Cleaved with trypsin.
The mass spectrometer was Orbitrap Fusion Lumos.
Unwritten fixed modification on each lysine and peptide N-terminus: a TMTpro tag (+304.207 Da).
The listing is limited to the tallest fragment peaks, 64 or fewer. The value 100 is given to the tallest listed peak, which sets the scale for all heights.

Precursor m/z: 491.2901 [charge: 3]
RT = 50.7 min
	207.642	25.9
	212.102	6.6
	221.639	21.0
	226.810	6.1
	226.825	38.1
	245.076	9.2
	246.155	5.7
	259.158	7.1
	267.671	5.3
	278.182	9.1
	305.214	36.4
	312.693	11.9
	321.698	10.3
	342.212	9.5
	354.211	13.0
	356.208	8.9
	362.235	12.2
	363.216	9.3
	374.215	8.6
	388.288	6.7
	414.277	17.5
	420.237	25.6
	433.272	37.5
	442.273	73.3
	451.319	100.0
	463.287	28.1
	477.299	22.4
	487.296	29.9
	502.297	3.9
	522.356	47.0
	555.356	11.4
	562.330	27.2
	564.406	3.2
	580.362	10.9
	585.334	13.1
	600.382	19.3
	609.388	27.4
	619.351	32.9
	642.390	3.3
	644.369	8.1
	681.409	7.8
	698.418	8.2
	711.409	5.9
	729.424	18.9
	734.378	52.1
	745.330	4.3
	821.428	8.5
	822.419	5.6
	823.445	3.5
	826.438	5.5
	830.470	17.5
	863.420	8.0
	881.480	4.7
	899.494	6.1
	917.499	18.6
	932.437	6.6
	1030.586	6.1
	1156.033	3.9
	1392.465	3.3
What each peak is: 246.155 (y_2 +AR); 374.215 (y_3 +Q); 487.296 (y_4 +I); 600.382 (y_5 +I); 729.424 (y_6 +E); 830.470 (y_7 +T); 917.499 (y_8 +S); 1030.586 (y_9 +L); 442.273 (b_1 +H); 221.639 (b_1^2+); 555.356 (b_2 +L); 278.182 (b_2^2+); 642.390 (b_3 +S); 321.698 (b_3^2+); 711.409 (y_6-18); 356.208 (y_6-18^2+); 899.494 (y_8-18); 312.693 (b_3-18^2+); 363.216 (b_4-18^2+); 414.277 (a_1); 305.214 (tag ion)
Putative IDs: {"HLSTEIIQAR": "99%"}
Mods: only the fixed ones; Mass error: +0.4 ppm; Matched intensity: 35%; Bonds covered: 8 of 9; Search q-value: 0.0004; Neutral mass: 1470.848 Da; Order not fixed by the main ion series: A9-R10